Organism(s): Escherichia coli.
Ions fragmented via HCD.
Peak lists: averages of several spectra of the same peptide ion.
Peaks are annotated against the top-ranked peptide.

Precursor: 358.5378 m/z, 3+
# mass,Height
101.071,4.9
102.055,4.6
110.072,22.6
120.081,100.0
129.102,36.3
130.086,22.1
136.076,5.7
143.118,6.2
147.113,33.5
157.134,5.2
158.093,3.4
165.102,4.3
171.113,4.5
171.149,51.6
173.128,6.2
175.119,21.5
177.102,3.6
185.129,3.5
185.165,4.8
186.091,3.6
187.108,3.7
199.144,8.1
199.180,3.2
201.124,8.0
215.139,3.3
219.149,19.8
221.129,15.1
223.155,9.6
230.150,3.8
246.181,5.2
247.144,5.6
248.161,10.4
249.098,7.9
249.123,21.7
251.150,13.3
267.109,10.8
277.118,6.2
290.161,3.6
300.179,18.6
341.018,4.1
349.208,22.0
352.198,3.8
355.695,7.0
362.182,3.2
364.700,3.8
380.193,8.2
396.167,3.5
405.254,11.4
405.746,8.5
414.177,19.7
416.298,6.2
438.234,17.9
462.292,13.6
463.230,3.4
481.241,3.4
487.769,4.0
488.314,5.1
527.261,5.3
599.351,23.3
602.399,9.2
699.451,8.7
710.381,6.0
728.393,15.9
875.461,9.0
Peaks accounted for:
120.081  imm F
171.149  a2
129.102  y1-H2O
147.113  y1
599.351  y5
110.072  imm H
130.086  y1-NH3
349.208  y3
249.123  int. FE-CO
219.149  int. VF-CO
414.177  int. FEH
300.179  y5++
438.234  y7++
728.393  y6
462.292  y4
251.150  int. HI
267.109  int. EH
248.161  y2
223.155  int. HI-CO
875.461  y7
380.193  int. EHI
199.144  b2
249.098  int. EH-H2O
355.695  y6-H2O++
277.118  int. FE
710.381  y6-H2O
247.144  int. VF
527.261  int. FEHI
102.055  imm E
487.769  y8++
352.198  int. HIT
364.700  y6++
230.150  y2-H2O
396.167  int. FEH-H2O
481.241  int. EHIT
215.139  int. IT
362.182  int. EHI-H2O
Likeliest peptide: VVFEHITTK (confidence 99%)
Theoretical neutral mass: 1072.5917 Da
Share of listed intensity explained: 77%
Source protein: Dihydroorotase (pyrC, P05020)
Protein positions: 174-182